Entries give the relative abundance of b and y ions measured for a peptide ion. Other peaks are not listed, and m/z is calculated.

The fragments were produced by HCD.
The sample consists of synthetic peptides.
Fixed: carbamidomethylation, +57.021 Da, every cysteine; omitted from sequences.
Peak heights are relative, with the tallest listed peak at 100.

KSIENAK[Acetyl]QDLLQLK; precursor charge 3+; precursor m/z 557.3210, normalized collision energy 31
147.113,18 y1
216.134,3 b2
260.197,32 y2
329.218,8 b3
388.255,26 y3
407.227,9 b7^2
458.261,17 b4
501.340,54 y4
514.311,15 y8^2
528.770,14 b9^2
572.304,13 b5
614.424,49 y5
643.341,54 b6
729.451,100 y6
813.446,38 b7
857.509,93 y7
941.505,5 b8
1027.615,11 y8
1056.532,23 b9
1169.616,6 b10

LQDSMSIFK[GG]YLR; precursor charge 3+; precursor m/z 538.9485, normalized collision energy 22
175.119,10 y1
242.150,31 b2
288.203,7 y2
347.206,7 y4^2
357.177,5 b3
420.740,29 y5^2
444.209,1 b4
451.266,22 y3
477.282,7 y6^2
520.798,6 y7^2
575.249,2 b5
582.790,3 b9^2
586.318,5 y8^2
629.834,9 y9^2
662.281,10 b6
664.321,1 b10^2
687.348,100 y10^2
693.404,23 y4
751.377,25 y11^2
775.365,7 b7
840.473,29 y5
922.434,1 b8
953.557,4 y6
1040.589,6 y7

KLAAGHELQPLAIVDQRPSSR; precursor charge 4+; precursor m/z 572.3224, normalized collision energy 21
365.701,50 y6^2
446.921,25 y12^3
474.767,75 b9^2
564.810,12 y10^2
669.878,100 y12^2
682.368,25 y19^3
720.062,38 y20^3
778.943,12 b15^2